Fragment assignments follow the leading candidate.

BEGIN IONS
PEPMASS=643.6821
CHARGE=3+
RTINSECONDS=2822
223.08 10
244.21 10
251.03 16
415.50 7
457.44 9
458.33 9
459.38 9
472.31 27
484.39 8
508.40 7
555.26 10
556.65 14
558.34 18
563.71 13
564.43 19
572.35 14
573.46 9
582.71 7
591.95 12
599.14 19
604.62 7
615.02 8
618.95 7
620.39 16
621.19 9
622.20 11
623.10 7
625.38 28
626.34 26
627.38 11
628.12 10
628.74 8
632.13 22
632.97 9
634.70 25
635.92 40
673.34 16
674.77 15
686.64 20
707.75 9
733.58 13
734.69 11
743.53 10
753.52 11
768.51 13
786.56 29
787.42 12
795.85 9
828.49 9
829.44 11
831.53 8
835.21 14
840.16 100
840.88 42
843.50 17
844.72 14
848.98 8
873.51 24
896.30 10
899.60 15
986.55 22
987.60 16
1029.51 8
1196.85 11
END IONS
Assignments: 244.21 [y2+]; 458.33 [b4-H2O+]; 472.31 [b8++]; 558.34 [y5+]; 572.35 [b10++]; 599.14 [y11++]; 673.34 [y6+]; 686.64 [b12++]; 733.58 [b6+]; 786.56 [y7+]; 787.42 [y7+ 13C]; 840.16 [y15++]; 843.50 [b15++]; 899.60 [y8+]; 986.55 [y9+]; 987.60 [y9+ 13C]
First choice: HLPKQEPISIIDQGEPK
Match confidence: confident
Modified residues: none | Molecular formula: C86H141N23O27 | Precursor mass error: -6.3 ppm | Share of listed intensity explained: 36% | Bond coverage: 8 of 16 | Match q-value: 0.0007 | Protein: BCL-6 corepressor-like protein 1 (BCORL1, Q5H9F3) | Protein positions: 744-760 | Taxon: Homo sapiens | Measured neutral mass: 1928.024 Da | Order not fixed by the main ion series: H1-L2, P3-E6, P7-I8, Q13-E15, P16-K17

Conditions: The origin of the sample is Homo sapiens. The proteins were cleaved with trypsin. The fragmentation method was CID, and the measurements were made on LTQ Orbitrap Velos. Fragment masses are of low resolution, good to about 0.5 m/z.